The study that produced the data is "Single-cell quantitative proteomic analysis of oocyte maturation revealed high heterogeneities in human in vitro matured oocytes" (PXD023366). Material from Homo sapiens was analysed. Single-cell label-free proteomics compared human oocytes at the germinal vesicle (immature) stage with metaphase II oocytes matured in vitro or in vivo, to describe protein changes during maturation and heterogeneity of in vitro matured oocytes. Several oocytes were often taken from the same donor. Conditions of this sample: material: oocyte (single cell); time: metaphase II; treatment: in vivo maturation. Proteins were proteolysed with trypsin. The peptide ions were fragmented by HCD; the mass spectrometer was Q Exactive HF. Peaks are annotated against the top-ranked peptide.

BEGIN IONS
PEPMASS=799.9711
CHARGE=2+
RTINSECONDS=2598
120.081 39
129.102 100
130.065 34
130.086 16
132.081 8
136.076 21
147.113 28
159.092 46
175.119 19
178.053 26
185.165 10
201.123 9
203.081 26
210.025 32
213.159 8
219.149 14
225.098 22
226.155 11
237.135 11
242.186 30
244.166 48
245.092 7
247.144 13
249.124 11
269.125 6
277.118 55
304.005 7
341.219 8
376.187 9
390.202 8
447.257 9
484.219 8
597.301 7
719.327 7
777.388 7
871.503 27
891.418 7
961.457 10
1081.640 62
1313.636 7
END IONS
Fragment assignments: y1+ +K 147.11; y7+ 871.50; y9+ +PI 1081.64; b2+ +FE 277.12; b3+ +L 390.20; y1-H2O+ 129.10; y1-NH3+ 130.09; a2+ 249.12; int PWAE 484.22; int PWAEL 597.30; Imm-F 120.08; Imm-W 159.09
Proposed peptide: FELKPIPWAELKK
How sure: fairly high
Modified residues: none; Calculated monoisotopic mass: 1597.9232 Da; Precursor mass error: +2.8 ppm; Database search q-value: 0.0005; Observed mass: 1597.928 Da; Residues whose order the peaks leave open: F1-E2, P5-I6, P7-K12